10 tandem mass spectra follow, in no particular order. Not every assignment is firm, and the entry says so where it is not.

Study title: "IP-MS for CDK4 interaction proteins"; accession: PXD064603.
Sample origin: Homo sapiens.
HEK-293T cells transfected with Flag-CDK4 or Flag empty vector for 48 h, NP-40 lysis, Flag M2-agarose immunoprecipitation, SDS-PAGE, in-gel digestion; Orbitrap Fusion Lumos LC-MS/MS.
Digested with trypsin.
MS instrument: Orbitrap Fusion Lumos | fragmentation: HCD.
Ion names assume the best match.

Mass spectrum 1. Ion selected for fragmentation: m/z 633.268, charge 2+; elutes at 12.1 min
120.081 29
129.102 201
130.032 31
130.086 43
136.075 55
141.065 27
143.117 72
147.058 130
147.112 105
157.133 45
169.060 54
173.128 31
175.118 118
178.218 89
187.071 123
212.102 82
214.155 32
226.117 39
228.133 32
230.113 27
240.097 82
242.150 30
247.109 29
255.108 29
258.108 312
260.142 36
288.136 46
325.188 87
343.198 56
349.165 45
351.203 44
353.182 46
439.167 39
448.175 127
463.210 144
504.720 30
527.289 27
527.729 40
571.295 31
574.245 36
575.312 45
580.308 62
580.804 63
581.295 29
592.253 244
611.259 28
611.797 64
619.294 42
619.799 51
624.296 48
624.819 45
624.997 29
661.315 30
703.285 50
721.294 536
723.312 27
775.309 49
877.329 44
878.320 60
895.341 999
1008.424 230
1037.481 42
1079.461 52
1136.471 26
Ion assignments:
175.118 y1 +R
895.341 y6
448.175 y6^2+
1008.424 y7 +L
504.720 y7^2+
1079.461 y8 +A
1136.471 y9 +G
187.071 b2 +EG
258.108 b3 +A
877.329 y6-18
878.320 y6-17
439.167 y6-18^2+
169.060 b2-18
240.097 b3-18
353.182 b4-18
230.113 a3
242.150 int GAL
Putative peptide: EGALC(cam)EENM(cam)R
Conf.: very weak
Alternative assignments: EGALC(cam)E(cam)ENMR, very weak; EGALC(cam)EE(cam)NMR, very weak
Positional isomers that this scan does not fully resolve.

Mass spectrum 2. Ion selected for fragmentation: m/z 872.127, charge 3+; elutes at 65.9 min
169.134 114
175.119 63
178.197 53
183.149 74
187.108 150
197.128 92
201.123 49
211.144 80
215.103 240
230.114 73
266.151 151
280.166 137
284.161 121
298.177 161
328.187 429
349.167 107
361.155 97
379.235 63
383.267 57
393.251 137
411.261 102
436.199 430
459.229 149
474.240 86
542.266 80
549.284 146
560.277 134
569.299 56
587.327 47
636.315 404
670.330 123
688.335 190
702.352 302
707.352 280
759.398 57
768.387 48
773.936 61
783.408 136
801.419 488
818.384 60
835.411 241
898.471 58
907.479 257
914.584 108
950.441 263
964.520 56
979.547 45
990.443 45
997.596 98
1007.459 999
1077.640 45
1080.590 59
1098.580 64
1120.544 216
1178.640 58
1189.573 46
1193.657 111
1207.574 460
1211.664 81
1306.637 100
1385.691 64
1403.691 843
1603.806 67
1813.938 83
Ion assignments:
175.119 y1 +R
759.398 y6
1098.580 y9 +PEL
1211.664 y10 +L
1306.637 b13
1403.691 b14 +P
702.352 b14^2+
1193.657 y10-18
1385.691 b14-18
Putative peptide: LQLGGEDRGGLGH(ox)PLPELADELRR
Conf.: very weak

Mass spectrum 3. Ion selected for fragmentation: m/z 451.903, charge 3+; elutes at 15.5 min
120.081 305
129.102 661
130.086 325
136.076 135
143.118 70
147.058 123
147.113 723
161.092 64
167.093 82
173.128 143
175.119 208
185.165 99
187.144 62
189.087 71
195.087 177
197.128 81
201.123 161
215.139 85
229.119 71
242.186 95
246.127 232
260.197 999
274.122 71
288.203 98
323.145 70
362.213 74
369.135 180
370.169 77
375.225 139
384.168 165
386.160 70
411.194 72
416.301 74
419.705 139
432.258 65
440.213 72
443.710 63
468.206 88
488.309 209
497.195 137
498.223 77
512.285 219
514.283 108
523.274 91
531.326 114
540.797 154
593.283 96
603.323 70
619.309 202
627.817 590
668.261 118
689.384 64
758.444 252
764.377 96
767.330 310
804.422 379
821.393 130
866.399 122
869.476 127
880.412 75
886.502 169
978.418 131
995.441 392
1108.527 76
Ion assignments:
147.113 y1 +K
260.197 y2 +I
375.225 y3 +D
488.309 y4 +L
758.444 y7 +GNV
886.502 y8 +Q
512.285 y9^2+ +H
540.797 y10^2+ +G
627.817 y11^2+ +C(pam)
274.122 b2 +VC(pam)
468.206 b4 +GH
767.330 b7 +QGN
384.168 b7^2+
866.399 b8 +V
129.102 y1-18
130.086 y1-17
242.186 y2-18
869.476 y8-17
619.309 y11-17^2+
246.127 a2
167.093 int GH-28
195.087 int GH
201.123 int LD-28
229.119 int LD
323.145 int GHQ
369.135 int C(pam)GH
497.195 int C(pam)GHQ
Putative peptide: VC(pam)GHQGNVLDIK
Conf.: strong

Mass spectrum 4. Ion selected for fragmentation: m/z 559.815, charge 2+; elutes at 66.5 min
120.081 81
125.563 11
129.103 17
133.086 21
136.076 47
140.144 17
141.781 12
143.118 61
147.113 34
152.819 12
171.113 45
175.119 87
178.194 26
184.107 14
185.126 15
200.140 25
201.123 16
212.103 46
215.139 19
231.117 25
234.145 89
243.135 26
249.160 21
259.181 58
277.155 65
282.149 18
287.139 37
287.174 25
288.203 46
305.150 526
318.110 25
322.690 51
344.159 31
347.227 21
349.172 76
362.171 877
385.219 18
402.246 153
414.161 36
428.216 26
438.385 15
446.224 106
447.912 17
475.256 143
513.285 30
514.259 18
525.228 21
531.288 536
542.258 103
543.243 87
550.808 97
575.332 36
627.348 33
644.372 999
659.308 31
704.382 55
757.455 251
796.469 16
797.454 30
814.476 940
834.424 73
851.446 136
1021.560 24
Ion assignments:
175.119 y1 +R
288.203 y2 +L
402.246 y3 +N
531.288 y4 +E
644.372 y5 +L
322.690 y5^2+
757.455 y6 +L
814.476 y7 +G
305.150 b2 +(fo)-YL
362.171 b3 +G
475.256 b4 +L
385.219 y3-17
514.259 y4-17
627.348 y5-17
796.469 y7-18
797.454 y7-17
287.139 b2-18
344.159 b3-18
277.155 a2
550.808 p-18^2+
143.118 int LG-28
171.113 int LG
215.139 int LE-28
243.135 int LE
136.076 immonium Y
Putative peptide: (fo)-YLGLLENLR
Conf.: strong

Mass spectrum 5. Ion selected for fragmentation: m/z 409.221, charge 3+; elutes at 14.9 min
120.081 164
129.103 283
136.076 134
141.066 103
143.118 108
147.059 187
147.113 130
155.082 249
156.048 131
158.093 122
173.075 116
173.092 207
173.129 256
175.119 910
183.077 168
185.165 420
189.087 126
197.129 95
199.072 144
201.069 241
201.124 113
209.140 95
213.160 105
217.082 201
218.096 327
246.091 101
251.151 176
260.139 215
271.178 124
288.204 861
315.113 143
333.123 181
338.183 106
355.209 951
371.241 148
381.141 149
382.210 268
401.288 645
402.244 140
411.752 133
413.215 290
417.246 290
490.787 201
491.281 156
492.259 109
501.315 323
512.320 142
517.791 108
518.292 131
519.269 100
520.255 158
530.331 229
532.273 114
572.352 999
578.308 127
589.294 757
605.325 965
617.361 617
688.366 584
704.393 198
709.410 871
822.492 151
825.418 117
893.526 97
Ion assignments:
175.119 y1 +R
288.204 y2 +L
402.244 y3 +N
501.315 y4 +V
572.352 y5 +A
709.410 y6 +H
355.209 y6^2+
822.492 y7 +I
411.752 y7^2+
893.526 y8 +A
490.787 y9^2+ +S
246.091 b2 +AC(pam)
333.123 b3 +S
158.093 y1-17
271.178 y2-17
315.113 b3-18
218.096 a2
Putative peptide: AC(pam)SAIHAVNLR
Conf.: moderate

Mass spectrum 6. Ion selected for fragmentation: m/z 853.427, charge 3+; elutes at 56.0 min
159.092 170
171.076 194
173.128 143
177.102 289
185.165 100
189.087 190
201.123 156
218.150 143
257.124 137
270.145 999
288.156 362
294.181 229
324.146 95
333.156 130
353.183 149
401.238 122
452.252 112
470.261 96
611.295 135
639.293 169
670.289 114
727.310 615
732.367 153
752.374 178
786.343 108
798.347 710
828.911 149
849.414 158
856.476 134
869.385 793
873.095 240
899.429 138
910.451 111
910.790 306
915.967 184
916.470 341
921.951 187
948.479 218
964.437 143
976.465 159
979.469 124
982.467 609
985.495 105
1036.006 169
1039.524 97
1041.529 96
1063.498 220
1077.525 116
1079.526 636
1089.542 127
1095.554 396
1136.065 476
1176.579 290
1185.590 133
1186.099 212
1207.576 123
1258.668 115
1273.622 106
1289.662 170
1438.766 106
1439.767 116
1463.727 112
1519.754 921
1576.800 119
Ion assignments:
294.181 y2 +FK
670.289 y5 +SC(pam)D
727.310 y6 +G
798.347 y7 +A
869.385 y8 +A
982.467 y9 +L
1095.554 y10 +L
1519.754 y14
828.911 y15^2+ +H
921.951 y16^2+ +W
979.469 y17^2+ +D
1036.006 y18^2+ +L
1079.526 y19^2+ +S
1136.065 y20^2+ +L
1185.590 y21^2+ +V
189.087 b2 +ST
288.156 b3 +V
401.238 b4 +L
1039.524 b9
1463.727 b13
732.367 b13^2+
1576.800 b14 +L
1077.525 y10-18
1176.579 y21-18^2+
171.076 b2-18
270.145 b3-18
470.261 b5-18
173.128 int TV-28
201.123 int TV
324.146 int WH
159.092 immonium W
1186.099 y21^2+ M+1
Putative peptide: STVLSLDWHPNNVLLAAGSC(pam)DFK
Conf.: moderate

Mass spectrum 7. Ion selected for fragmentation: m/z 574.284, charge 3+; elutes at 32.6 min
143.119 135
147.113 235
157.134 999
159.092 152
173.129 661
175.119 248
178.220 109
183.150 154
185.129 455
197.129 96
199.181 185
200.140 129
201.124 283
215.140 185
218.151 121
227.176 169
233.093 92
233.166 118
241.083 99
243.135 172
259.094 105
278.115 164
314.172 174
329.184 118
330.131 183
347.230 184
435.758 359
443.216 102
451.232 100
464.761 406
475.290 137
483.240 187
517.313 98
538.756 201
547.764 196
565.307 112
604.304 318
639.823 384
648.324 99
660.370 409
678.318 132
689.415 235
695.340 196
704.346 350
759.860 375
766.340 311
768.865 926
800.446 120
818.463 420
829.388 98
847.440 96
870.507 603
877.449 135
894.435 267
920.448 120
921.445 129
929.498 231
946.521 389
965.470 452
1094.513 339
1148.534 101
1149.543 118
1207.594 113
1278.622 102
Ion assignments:
175.119 y1 +R
451.232 y3 +FE
766.340 y5 +E(cam)E
894.435 y6 +K
965.470 y7 +A
483.240 y7^2+
1094.513 y8 +E
547.764 y8^2+
1207.594 y9 +L
604.304 y9^2+
1278.622 y10 +A
639.823 y10^2+
704.346 y11^2+ +E
768.865 y12^2+ +E
185.129 b2 +AL
314.172 b3 +E
443.216 b4 +E
538.756 y8-18^2+
695.340 y11-18^2+
759.860 y12-18^2+
157.134 a2
200.140 int AK
215.140 int LE-28
241.083 int EE-18
243.135 int LE
259.094 int EE
329.184 int EAK
330.131 int EEA
Putative peptide: ALEEALEAKE(cam)EFER
Conf.: very weak
Alternative assignments: ALEEALEAKEE(cam)FER, very weak
Positional isomers that this scan does not fully resolve.

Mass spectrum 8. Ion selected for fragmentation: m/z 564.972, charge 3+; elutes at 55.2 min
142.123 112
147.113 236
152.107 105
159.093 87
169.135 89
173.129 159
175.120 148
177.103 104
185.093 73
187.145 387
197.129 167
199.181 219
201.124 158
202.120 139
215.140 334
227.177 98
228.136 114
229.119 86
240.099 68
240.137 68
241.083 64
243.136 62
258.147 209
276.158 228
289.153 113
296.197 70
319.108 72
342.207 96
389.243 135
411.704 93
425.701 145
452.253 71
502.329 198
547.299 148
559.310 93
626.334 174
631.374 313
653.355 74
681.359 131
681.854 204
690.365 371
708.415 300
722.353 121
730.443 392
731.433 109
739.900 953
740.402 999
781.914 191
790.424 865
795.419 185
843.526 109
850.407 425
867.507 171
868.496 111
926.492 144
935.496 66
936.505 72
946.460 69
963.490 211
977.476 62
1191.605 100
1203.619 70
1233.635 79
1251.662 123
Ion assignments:
147.113 y1 +K
276.158 y2 +E
389.243 y3 +I
502.329 y4 +L
631.374 y5 +E
730.443 y6 +V
843.526 y7 +I
1251.662 y10 +EE(na)Q
626.334 y10^2+
690.365 y11^2+ +Q
739.900 y12^2+ +V
790.424 y13^2+ +T
215.140 b2 +LT
850.407 b7
963.490 b8 +I
1191.605 b10 +VE
258.147 y2-18
1233.635 y10-18
681.359 y11-18^2+
681.854 y11-17^2+
781.914 y13-17^2+
197.129 b2-18
296.197 b3-18
946.460 b8-17
187.145 a2
935.496 a8
559.310 p-17^3+
173.129 int TV-28
199.181 int LI-28
201.124 int TV
227.177 int LI
228.136 int VQ
229.119 int VE
243.136 int EL
342.207 int IVE
740.402 y12^2+ M+1
936.505 a8 M+1
Putative peptide: LTVQEEQIVELIEK and a sodium ion in place of a proton (+21.982 Da), position not fixed by the fragments
Conf.: strong

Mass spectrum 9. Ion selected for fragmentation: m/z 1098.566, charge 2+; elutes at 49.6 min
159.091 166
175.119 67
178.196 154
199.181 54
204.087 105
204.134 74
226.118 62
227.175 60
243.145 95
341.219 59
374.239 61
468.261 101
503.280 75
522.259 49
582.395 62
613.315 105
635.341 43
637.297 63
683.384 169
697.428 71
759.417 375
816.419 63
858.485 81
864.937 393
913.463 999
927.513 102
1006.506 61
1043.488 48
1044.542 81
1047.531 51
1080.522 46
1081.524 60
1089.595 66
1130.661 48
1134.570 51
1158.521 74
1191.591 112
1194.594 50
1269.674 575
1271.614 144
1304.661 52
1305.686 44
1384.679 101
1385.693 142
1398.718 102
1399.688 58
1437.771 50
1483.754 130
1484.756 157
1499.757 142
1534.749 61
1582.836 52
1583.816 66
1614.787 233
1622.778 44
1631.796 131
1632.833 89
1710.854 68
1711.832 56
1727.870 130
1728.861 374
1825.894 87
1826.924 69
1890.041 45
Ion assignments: none made
Putative peptide: none found

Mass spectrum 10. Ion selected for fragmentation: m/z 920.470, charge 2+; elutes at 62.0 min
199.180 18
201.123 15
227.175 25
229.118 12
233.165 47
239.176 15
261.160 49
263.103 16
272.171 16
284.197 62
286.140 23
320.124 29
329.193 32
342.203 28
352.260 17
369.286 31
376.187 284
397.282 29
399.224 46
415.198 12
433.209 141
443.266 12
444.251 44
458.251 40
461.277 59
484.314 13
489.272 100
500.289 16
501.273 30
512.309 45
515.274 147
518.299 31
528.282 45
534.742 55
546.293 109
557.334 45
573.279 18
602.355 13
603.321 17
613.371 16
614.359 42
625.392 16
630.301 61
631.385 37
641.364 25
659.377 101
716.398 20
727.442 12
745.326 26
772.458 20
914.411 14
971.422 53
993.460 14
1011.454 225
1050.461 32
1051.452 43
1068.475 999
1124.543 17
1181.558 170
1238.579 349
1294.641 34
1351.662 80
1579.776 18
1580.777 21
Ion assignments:
272.171 y2 +PR
458.251 y3 +W
630.301 y4 +D(cam)
745.326 y5 +D
971.422 y7 +PE
1068.475 y8 +P
534.742 y8^2+
1181.558 y9 +L
1238.579 y10 +G
1351.662 y11 +I
1579.776 y13 +DL
261.160 b2 +IF
376.187 b3 +D
489.272 b4 +L
602.355 b5 +I
659.377 b6 +G
772.458 b7 +L
1050.461 y8-18
1051.452 y8-17
641.364 b6-18
233.165 a2
461.277 a4
631.385 a6
199.180 int LI-28
201.123 int DL-28
227.175 int LI
229.118 int DL
263.103 int FD
284.197 int LIG
342.203 int DLI
397.282 int LIGL
399.224 int DLIG
1580.777 y13 M+1
Putative peptide: IFDLIGLPPEDD(cam)WPR
Conf.: weak
Alternative assignments: IFDLIGLPPED(cam)DWPR, very weak
Positional isomers that this scan does not fully resolve.